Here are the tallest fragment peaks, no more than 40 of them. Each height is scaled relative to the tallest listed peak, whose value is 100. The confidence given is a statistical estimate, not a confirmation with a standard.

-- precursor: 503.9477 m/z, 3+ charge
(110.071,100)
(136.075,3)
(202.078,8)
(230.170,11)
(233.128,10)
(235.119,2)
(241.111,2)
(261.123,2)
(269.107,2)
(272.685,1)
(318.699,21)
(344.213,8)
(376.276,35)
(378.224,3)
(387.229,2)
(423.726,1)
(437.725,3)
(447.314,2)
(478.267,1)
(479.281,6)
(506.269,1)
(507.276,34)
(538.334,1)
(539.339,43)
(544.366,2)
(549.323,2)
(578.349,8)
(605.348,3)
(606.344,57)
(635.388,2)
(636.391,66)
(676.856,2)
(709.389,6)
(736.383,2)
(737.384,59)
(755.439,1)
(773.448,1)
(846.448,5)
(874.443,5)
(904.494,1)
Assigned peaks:
- 110.07: imm(H)
- 136.08: imm(Y)
- 230.17: intact tag
- 233.13: PY-CO internal
- 235.12: HP internal
- 241.11: MH-CO internal
- 261.12: PY internal
- 269.11: MH internal
- 318.70: y3 2+
- 344.21: b1
- 376.28: y1
- 387.23: y4 2+
- 437.73: b5 2+
- 479.28: a2
- 507.28: b2
- 539.34: y2
- 578.35: a3
- 606.34: b3
- 636.39: y3
- 709.39: a4
- 737.38: b4
- 755.44: y4-H2O
- 773.45: y4
- 846.45: a5
- 874.44: b5
- 904.49: y5
Best match: (tmt)-NYVMHPYK(tmt)
Confidence: very strong
Molecular formula: C65[13C]8H110N14[15N]2O16S | Mass error: -0.2 ppm | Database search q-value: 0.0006 | Measured neutral mass: 1508.821 Da | Order taken from the database: none

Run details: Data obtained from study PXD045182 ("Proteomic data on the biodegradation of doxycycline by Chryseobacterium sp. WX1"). Organism(s): Chryseobacterium sp. P567. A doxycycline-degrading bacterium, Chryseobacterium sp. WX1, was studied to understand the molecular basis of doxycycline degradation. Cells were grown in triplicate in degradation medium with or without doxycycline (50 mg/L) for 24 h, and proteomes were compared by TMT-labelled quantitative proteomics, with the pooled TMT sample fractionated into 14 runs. Conditions of this sample: strain: WX1; material: cells; time: 24 h; medium: doxycycline degradation medium. The proteins were cleaved with trypsin. The measurements used Orbitrap Exploris 480 as the mass spectrometer and HCD for fragmentation.